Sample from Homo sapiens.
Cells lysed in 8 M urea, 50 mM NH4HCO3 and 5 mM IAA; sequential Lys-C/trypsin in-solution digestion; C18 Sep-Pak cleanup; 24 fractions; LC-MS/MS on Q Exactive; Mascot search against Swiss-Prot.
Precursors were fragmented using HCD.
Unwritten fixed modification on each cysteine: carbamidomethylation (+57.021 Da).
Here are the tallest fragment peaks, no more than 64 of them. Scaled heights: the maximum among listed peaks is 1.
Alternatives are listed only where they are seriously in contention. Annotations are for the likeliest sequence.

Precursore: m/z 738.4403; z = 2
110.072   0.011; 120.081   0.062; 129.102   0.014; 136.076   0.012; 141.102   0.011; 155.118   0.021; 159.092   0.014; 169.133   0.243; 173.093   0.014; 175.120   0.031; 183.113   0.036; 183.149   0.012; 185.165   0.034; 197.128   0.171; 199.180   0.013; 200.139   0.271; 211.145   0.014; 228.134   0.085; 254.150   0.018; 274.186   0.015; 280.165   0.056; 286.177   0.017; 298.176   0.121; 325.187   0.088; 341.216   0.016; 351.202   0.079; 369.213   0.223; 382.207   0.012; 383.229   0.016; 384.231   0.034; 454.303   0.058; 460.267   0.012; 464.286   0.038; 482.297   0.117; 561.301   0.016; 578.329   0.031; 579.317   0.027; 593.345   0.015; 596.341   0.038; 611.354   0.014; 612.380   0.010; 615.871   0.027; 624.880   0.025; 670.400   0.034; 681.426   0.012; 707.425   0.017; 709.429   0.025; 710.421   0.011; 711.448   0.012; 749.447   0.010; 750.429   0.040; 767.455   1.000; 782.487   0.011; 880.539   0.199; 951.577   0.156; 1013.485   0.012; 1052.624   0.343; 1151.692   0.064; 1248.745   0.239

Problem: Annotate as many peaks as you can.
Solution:
- 175.120: y1+ +R
- 274.186: y2+ +V
- 460.267: y3+ +W
- 670.400: y5+ +PL
- 767.455: y6+ +P
- 384.231: y6++
- 880.539: y7+ +L
- 951.577: y8+ +A
- 1052.624: y9+ +T
- 1151.692: y10+ +V
- 1248.745: y11+ +P
- 624.880: y11++
- 681.426: y12++ +L
- 228.134: b2+ +NL
- 325.187: b3+ +P
- 596.341: b6+ +VTA
- 709.429: b7+ +L
- 750.429: y6-NH3+
- 615.871: y11-H2O++
- 578.329: b6-H2O+
- 579.317: b6-NH3+
- 200.139: a2+
- 169.133: int. PV-CO
- 173.093: int. TA
- 183.149: int. LP-CO
- 197.128: int. PV
- 211.145: int. LP
- 280.165: int. PVT-H2O
- 286.177: int. TAL
- 298.176: int. PVT
- 369.213: int. PVTA
- 383.229: int. TALP
- 482.297: int. PVTAL
- 593.345: int. PPLWV
- 159.092: imm W

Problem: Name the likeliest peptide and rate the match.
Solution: {"NLPVTALPPLWVR": "confident"}

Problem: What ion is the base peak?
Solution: For m/z 767.455, the assignment is y6+: the last 6 residues (PPLWVR), charge 1+.

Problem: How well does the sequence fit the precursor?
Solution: m/z calculated: 738.4403. Resulting error: 0.0 ppm.

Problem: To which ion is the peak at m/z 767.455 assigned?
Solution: The peak at m/z 767.455 belongs to y6+, i.e. the last 6 residues (PPLWVR), charge 1+.